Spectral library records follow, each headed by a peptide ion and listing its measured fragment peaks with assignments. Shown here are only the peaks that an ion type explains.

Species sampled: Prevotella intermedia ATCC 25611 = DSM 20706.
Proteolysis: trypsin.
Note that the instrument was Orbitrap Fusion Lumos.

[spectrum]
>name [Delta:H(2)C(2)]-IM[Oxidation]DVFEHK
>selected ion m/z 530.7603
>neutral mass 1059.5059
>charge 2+
ProductMz|I [%]|Annotation
84.081|24|imm(K-NH3)
86.097|100|imm(L/I)
110.072|50|imm(H)
112.113|19|a1+
120.081|21|imm(F)
129.103|30|y1-H2O+
130.087|13|y1-NH3+
147.114|18|y1+
266.162|16|y2-H2O+
284.174|28|y2+
287.145|23|b2+
402.173|20|b3+
473.245|12|a4+
498.766|39|prec-CH4SO++
501.242|26|b4+
560.287|16|y4+
774.384|40|y6+
Conf.: 0.85

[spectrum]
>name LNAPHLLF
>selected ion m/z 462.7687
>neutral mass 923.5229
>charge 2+
ProductMz|I [%]|Annotation
86.096|100|imm(L/I)
110.071|12|imm(H)
120.080|35|imm(F)
166.086|24|y1+
200.139|5|a2+
211.108|14|b2-NH3+
228.134|22|b2+
235.119|37|PH internal
251.150|12|HL internal
306.156|7|APH internal
348.203|12|PHL internal
419.240|7|APHL internal
420.200|8|NAPH internal
505.292|5|a5+
516.257|14|b5-NH3+
529.314|9|y4+
533.284|17|b5+
626.367|11|y5+
629.340|9|b6-NH3+
646.369|8|b6+
697.404|5|y6+
811.442|6|y7+
Conf.: 0.99